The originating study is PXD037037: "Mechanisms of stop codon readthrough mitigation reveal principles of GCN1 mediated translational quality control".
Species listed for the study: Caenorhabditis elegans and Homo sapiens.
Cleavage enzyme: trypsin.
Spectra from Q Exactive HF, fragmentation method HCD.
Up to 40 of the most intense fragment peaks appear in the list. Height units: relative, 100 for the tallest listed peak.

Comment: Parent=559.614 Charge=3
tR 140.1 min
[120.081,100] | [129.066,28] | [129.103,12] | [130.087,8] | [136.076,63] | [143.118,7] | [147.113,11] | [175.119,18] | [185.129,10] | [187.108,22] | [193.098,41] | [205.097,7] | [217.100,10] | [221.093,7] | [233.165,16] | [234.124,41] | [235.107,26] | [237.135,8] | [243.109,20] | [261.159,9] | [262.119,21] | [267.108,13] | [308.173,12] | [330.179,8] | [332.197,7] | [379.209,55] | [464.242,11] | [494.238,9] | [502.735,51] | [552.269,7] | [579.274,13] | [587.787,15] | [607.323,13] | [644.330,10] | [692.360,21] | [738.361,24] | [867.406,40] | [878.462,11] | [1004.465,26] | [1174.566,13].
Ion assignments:
imm. F: 120.081
imm. Y: 136.076
a2: 193.098
y6: 692.360
y1: 175.119
y5: 579.274
y7: 878.462
b2: 221.093
Proposed peptide: GYNFGFLK(cm)IDSTTR
Confidence: 40%
Competing matches: something unlisted (confidence 60%)
Measured neutral mass: 1675.820 Da